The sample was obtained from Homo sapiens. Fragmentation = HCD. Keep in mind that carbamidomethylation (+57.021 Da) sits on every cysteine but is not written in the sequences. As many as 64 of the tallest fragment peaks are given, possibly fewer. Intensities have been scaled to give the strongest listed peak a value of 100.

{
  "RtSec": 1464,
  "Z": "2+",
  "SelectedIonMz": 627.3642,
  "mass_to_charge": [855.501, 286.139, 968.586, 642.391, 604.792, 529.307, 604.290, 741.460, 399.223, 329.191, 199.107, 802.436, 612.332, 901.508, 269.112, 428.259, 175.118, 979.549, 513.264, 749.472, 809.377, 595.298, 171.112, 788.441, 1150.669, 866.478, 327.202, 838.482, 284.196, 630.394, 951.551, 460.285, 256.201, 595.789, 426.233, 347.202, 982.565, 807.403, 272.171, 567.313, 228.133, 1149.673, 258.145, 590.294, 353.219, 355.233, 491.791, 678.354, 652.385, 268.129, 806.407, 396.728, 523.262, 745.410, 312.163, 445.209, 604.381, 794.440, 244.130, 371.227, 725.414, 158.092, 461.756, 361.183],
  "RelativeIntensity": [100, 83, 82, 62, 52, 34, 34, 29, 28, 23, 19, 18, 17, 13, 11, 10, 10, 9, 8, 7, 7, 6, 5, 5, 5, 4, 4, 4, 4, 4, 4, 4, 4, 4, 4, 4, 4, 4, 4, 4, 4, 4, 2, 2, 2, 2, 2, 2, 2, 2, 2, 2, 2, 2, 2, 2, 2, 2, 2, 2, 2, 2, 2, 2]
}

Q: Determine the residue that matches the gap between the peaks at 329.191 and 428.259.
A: A residue mass of 99.068, that of valine (V), matches the observed gap of 99.068.

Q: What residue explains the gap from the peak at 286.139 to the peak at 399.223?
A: Spacing 113.084 -> leucine or isoleucine (L/I), residue mass 113.084.

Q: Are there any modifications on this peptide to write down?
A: Yes, the peptide has acetylation on the N-terminus.

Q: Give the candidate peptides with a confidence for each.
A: [Acetyl]-DKLNVITVGPR
Confidence: very high
Alternatives: n/a

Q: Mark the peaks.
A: y1 = 175.12, y2 = 272.17, y3 = 329.19, y4 = 428.26, y5 = 529.31, y6 = 642.39, y7 = 741.46, y8 = 855.50, y9 = 968.59, b2 = 286.14, b3 = 399.22, b4 = 513.26, b5 = 612.33, b6 = 725.41, y1-NH3 = 158.09, y3-NH3 = 312.16, y8-NH3 = 838.48, y9-NH3 = 951.55, b2-H2O = 268.13, b2-NH3 = 269.11, a2 = 258.15, a3 = 371.23, int. LN = 228.13, int. LNV = 327.20